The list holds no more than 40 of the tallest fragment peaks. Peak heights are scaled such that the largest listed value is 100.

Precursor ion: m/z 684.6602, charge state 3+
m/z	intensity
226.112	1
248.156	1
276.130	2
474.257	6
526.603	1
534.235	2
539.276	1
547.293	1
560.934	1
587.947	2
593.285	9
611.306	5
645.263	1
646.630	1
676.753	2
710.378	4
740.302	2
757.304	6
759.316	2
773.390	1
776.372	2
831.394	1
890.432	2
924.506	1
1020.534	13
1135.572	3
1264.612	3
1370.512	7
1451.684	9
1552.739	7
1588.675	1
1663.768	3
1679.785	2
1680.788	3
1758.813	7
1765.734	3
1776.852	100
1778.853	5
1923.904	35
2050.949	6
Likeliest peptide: GAFPQTWEDPNVVHPETK
Conf.: almost certain, 99%
Chemical formula: C93H134N24O29
Calculated mass: 2050.9749 Da
Precursor error: -7.8 ppm
Intensity explained: 73%
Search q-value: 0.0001
Protein: Inorganic pyrophosphatase (PDIGIT_LOCUS2079, A0A9W4U635)
Position in protein: 185-202
Taxon: Periconia digitata
Observed mass: 2050.959 Da
Peptide ends: one end was not made by the enzyme
Order taken from the database: G1-A2, T6-W7, P10-V12, P15-E16, T17-K18
Peak annotations: 248.156 y2 | 474.257 y4 | 611.306 y5 | 710.378 y6 | 1020.534 y9 | 1135.572 y10 | 1264.612 y11 | 776.372 y13^2 | 1679.785 y14 | 1776.852 y15 | 1923.904 y16 | 276.130 b3 | 831.394 y14-H2O^2 | 1758.813 y15-H2O | 547.293 PNVVH internal | 757.304 PQTWED internal | 1680.788 y14 M+1

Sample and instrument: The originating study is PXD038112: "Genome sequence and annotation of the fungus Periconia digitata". The sample is from Periconia digitata. Sample conditions: strain: Y3 (CNCM I-4278); material: mycelium. The enzyme used for digestion was trypsin. MS instrument: timsTOF Pro.